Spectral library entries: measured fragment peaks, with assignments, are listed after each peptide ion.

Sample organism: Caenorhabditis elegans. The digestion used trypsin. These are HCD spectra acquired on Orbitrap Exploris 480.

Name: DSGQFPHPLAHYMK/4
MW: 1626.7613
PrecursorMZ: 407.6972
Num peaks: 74
120.08 24 immonium F
129.07 12
129.10 30 y1-H2O
130.05 27
130.09 17 y1-NH3
136.07 20 immonium Y
139.05 4
141.07 4
145.06 8 int SG
145.10 5
147.11 26 y1
152.03 5
155.04 5
157.06 11
166.06 15
169.06 19
175.07 68 a2
183.15 8
185.06 6 b2-H2O
186.09 31 int GQ
197.05 4
203.07 16 b2
205.11 11
207.12 10 int PH-CO
231.11 8
233.10 5
235.12 46 int PH
242.08 4 b3-H2O
245.13 5 int FP
278.15 9 y2
287.15 5 y7(3+)
288.13 4
289.64 4 y4(2+)
332.84 6 y8(3+)
348.13 10
348.67 6
365.19 11 y9(3+)
365.52 12 y9(3+)+i
369.92 7
370.17 4
377.18 7
382.19 8 int FPH
385.68 6
394.43 5
394.62 5
394.69 100
414.55 4
419.23 5
430.23 45 y7(2+)
441.22 11 y3
451.22 21
464.89 4
470.23 5
472.32 5
489.75 10
493.22 5
495.20 14
498.75 39 y8(2+)
547.28 18 y9(2+)
556.27 15
556.37 5
578.28 5 y4
582.31 6
620.82 19 y10(2+)
642.27 5
642.43 12
649.31 12 y5
676.34 17 y11-NH3(2+)
713.35 6 y12(2+)
714.35 5
762.40 5 y6
803.06 4
859.44 56 y7
911.46 5
Confidence in the match: almost certain